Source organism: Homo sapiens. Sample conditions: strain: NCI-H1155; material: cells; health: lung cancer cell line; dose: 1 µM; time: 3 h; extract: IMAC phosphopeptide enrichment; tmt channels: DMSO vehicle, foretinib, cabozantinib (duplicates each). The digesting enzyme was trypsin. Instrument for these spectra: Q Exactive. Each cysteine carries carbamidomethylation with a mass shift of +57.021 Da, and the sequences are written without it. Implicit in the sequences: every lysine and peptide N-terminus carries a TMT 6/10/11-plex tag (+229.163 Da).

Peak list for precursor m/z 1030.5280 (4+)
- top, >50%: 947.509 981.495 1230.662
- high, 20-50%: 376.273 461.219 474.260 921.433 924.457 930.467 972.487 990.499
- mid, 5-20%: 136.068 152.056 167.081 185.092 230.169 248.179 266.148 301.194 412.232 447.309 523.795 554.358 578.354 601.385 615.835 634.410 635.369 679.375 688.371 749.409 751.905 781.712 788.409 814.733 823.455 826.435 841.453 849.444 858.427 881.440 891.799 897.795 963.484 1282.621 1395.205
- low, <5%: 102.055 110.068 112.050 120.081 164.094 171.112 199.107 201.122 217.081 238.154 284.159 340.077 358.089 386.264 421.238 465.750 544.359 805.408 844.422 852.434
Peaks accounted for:
y1 +K 376.273
y2 +A 447.309
y3 +M 578.354
y4 +G 635.369
y5 +N 749.409
y7 +PT 947.509
y7++ 474.260
y8++ +V 523.795
y10 +PS 1230.662
y10++ 615.835
b1 +R 386.264
b6 921.433
b6++ 461.219
b8++ +PK 688.371
b20+++ 858.427
b22+++ +SE 930.467
b23+++ +V 963.484
y7-NH3++ 465.750
b3-H3PO4 554.358
b6-H3PO4 823.455
b6-H3PO4++ 412.232
b8-H2O++ 679.375
int. SP-H2O 167.081
int. PT-CO 171.112
int. SP 185.092
int. PT 199.107
int. LS 201.122
int. SE 217.081
int. VPS-H2O 266.148
int. VPS 284.159
immonium E 102.055
cleaved tag 230.169
Match: RVS(+79.97)GPDPKPGSNCSPAQSVLSEVPSVPTNGMAK isolated at M+1
Assignment confidence: 65%
Alternative assignments: RVS(+79.97)GPDPKPGSN(+0.98)CSPAQSVLSEVPSVPTNGMAK (prob. 20%); RVS(+79.97)GPDPKPGSNCSPAQ(+0.98)SVLSEVPSVPTNGMAK (prob. 5%)
Protein match: Ubiquitin-like modifier-activating enzyme 1 (UBA1, P22314)
Taxon: Homo sapiens